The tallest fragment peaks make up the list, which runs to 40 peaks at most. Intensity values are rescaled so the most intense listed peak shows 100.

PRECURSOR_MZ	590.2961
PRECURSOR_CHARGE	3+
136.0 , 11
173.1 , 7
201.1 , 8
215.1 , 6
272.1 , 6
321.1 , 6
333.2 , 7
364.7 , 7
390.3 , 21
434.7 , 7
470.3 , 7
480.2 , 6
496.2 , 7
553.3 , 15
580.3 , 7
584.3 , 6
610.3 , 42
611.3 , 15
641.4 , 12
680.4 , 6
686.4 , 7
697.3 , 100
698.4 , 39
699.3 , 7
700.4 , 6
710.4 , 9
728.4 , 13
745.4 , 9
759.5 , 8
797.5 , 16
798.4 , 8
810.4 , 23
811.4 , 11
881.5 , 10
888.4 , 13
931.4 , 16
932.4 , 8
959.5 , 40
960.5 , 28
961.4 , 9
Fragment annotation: 333.2 y3; 496.2 y4; 553.3 y5; 610.3 y6; 697.3 y7; 810.4 y8; 881.5 y9; 470.3 b4; 584.3 b6; 641.4 b7; 321.1 b7++; 728.4 b8; 364.7 b8++; 888.4 b9; 959.5 b10; 480.2 b10++; 580.3 b12++; 136.0 imm. Y; 611.3 y6 iso1; 698.4 y7 iso1; 811.4 y8 iso1; 960.5 b10 iso1
Proposed sequence: RISIGGGSC(cam)AISGGYGSR(me)
Assignment confidence: high, 85%
Other possibilities: nothing close
Modifications: carbamidomethylation on C9 and methylation on R18 | Elemental formula: C72H121N25O25S | Explained intensity: 72% | Bonds covered: 11 of 17 | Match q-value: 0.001 | Measured neutral mass: 1767.866 Da | Order not fixed by the main ion series: R1-I4, G16-R18

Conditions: Species of origin: Homo sapiens. Sample conditions: material: cervical cytology cells (ThinPrep liquid-based sample); method: Orbitrap Fusion, DDA. Cleaved with trypsin. The fragment scans are low resolution (about ±0.5 m/z).